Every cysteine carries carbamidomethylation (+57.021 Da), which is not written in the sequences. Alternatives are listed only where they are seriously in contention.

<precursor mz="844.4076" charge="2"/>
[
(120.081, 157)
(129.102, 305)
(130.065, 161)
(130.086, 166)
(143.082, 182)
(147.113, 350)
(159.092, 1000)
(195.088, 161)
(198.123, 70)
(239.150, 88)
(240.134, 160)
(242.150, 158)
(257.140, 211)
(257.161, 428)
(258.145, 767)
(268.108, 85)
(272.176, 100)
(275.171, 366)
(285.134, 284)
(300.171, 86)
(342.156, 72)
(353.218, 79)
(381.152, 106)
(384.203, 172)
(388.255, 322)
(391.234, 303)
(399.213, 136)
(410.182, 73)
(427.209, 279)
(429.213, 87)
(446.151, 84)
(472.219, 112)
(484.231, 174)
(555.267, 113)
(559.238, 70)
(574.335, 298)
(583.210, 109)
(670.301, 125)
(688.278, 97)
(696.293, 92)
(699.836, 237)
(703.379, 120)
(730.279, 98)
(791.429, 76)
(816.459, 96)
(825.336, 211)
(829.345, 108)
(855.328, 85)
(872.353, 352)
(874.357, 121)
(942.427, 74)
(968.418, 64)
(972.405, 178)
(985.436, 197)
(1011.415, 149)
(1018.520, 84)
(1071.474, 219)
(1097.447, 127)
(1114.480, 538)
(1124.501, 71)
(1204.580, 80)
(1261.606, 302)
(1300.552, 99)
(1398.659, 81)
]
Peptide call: [+43.0058]-VFHGADSDIEWLQK (prob. 0.99)
Modifications: carbamylation on the N-terminus | Formula: C76H110N20O24 | Theoretical neutral mass: 1686.8002 Da | Mass error: +0.3 ppm | Cleavages seen: 12 of 13 | From protein: Exosome complex component 10 (EXOSC10, Q01780) | Stretches of unproven order: S7-D8
Peaks accounted for:
- Imm-W, 159.092
- y2-NH3, 258.145
- b10, 1114.480
- y2-H2O, 257.161
- y2, 275.171
- b8, 872.353
- y1, 147.113
- y3, 388.255
- y1-H2O, 129.102
- y11, 1261.606
- y4, 574.335
- internal FH, 285.134
- b3, 427.209
- y12(2+), 699.836
- internal FH-CO, 257.140
- b9, 985.436
- b1, 143.082
- b4, 484.231
- y1-NH3, 130.086
- internal HG, 195.088
- internal LQ, 242.150
- Imm-F, 120.081
- a3, 399.213
- b6, 670.301
- y5, 703.379
- b5, 555.267
- internal HGAD, 381.152
- internal WL-CO, 272.176
- b11, 1300.552
- y6, 816.459
- internal IEW, 429.213
- internal WL, 300.171
- y8, 1018.520
- y12, 1398.659
- y10, 1204.580
- internal FHG, 342.156

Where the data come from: The material is from Homo sapiens. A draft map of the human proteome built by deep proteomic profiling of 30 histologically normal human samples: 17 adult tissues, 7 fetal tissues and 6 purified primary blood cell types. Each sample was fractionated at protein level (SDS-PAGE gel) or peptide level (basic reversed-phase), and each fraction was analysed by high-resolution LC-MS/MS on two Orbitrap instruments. Experimental condition: clinical group: histologically normal; time: adult; material: CD4+ T cells; extract: basic reversed-phase peptide fractionation; method: basic reversed-phase fractionation, LTQ Orbitrap Elite; fraction: 09. Enzyme used for proteolysis: trypsin. For these spectra the fragmentation method was HCD.